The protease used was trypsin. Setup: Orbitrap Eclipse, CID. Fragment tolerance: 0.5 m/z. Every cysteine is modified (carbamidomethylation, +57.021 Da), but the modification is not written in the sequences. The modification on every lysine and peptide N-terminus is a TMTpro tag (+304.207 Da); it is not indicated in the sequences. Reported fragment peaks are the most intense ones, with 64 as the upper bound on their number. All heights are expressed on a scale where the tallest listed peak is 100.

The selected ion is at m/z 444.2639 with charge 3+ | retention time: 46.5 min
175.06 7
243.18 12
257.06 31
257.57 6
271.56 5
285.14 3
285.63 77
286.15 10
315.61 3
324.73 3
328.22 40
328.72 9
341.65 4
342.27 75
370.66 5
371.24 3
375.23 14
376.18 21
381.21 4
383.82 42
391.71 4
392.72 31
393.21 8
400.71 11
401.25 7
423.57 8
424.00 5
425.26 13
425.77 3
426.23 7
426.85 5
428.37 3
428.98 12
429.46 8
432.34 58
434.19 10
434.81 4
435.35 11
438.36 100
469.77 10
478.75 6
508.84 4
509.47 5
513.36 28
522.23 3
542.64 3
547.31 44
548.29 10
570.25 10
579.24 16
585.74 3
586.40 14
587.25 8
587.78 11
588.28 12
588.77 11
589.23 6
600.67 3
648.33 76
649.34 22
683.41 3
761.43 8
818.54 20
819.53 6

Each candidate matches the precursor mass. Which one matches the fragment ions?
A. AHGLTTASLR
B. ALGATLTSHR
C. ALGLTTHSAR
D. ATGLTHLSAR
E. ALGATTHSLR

The answer is A. Matching the b and y ions to the spectrum gives 19 for A, 5 for B, 7 for C, 5 for D and 9 for E.

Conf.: 0.99
Peak annotations: 175.06 = y1 +R | 375.23 = y3 +SL | 547.31 = y5 +TA | 648.33 = y6 +T | 324.73 = y6²⁺ | 761.43 = y7 +L | 381.21 = y7²⁺ | 818.54 = y8 +G | 376.18 = b1 +A | 513.36 = b2 +H | 257.06 = b2²⁺ | 570.25 = b3 +G | 285.63 = b3²⁺ | 683.41 = b4 +L | 342.27 = b4²⁺ | 392.72 = b5²⁺ +T | 522.23 = b8²⁺ +TAS | 579.24 = b9²⁺ +L | 400.71 = y8-H2O²⁺ | 383.82 = b5-H2O²⁺ | 438.36 = prec-H2O³⁺ | 548.29 = y5 isotope | 649.34 = y6 isotope | 819.53 = y8 isotope